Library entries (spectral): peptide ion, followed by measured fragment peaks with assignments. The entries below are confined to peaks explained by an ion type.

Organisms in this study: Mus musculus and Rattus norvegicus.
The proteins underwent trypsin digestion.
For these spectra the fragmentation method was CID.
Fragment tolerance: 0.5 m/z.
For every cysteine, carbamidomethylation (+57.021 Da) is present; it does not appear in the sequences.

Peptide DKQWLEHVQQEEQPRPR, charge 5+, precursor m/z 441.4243
372.2:3.2 <b3>,
391.9:29.4 <y6++ or b6-H2O++>,
456.4:17.3 <y7++>,
505.8:100.0 <y12-H2O+++>,
520.3:18.1 <y8++>,
525.4:16.2 <y4>,
526.5:3.1 <y4 isotope>,
549.4:61.3 <y13+++>,
558.2:11.8 <b4>,
582.8:15.5 <b9++>
Assignment confidence: 0.99

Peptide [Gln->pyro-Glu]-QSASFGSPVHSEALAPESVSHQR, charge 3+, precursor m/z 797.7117
339.1:6.2 <b4-H2O>,
357.2:4.8 <b4>,
440.2:4.6 <y3>,
470.4:37.6 <y8++>,
486.2:9.8 <b5-H2O>,
505.8:11.1 <y9++>,
527.2:13.5 <y4>,
528.4:3.4 <y4 isotope>,
561.2:3.6 <b6>,
599.4:3.2 <b12++>,
626.0:15.1 <b13-H2O++>,
634.9:5.3 <b13++>,
648.2:5.4 <b7>,
679.1:8.9 <y19+++>,
691.4:3.5 <b14++>,
713.4:19.8 <y6>,
714.4:4.7 <y6 isotope>,
765.4:10.8 <y14-H2O++>,
842.4:9.4 <y7>,
843.6:3.3 <y7 isotope>,
872.6:32.6 <y16++>,
916.2:11.5 <y17++>,
921.4:4.9 <y8-H2O>,
939.5:100.0 <y8>,
940.5:37.0 <y8 isotope>,
944.7:64.7 <y18++>,
981.6:4.4 <b10>,
1010.5:11.9 <y9>,
1011.5:7.3 <y9 isotope>,
1018.2:9.7 <y19++>,
1123.6:3.3 <y10>,
1194.7:2.7 <y11>,
1197.6:3.2 <b12>,
1268.6:21.6 <b13>,
1269.6:9.4 <b13 isotope>,
1381.7:8.5 <b14>,
1382.7:5.0 <b14 isotope>,
1452.7:24.1 <b15>,
1453.8:11.1 <b15 isotope>
Assignment confidence: 0.99

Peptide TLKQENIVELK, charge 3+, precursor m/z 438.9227
187.1:15.3 <a2>,
215.1:7.5 <b2>,
260.2:9.4 <y2>,
371.2:7.0 <y3-H2O>,
389.2:9.1 <y3>,
405.5:11.1 <y10+++ or b7-H2O++>,
488.3:48.8 <y4>,
489.2:5.9 <y4 isotope>,
550.9:100.0 <y9++>,
600.3:6.9 <b5>,
601.4:10.5 <y5>,
607.3:11.0 <y10++>,
714.4:13.1 <b6>
Assignment confidence: 0.90

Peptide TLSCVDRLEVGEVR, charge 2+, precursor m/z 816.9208
274.2:45.1 <a3 or y2>,
443.3:10.4 <y4-NH3>,
460.2:13.2 <y4>,
479.4:77.6 <y8++>,
559.4:52.0 <y5>,
560.3:9.3 <y5 isotope>,
670.5:8.1 <y6-H2O>,
688.4:17.3 <y6>,
710.1:16.6 <y12++>,
940.6:11.2 <y8-NH3>,
957.6:13.8 <y8>,
1074.6:45.7 <b9>,
1075.7:10.5 <b9 isotope>,
1173.7:16.8 <b10>,
1230.8:15.5 <b11>,
1331.9:13.9 <y11>,
1359.8:100.0 <b12>,
1360.7:16.9 <b12 isotope>,
1458.8:17.6 <b13>
Assignment confidence: 0.99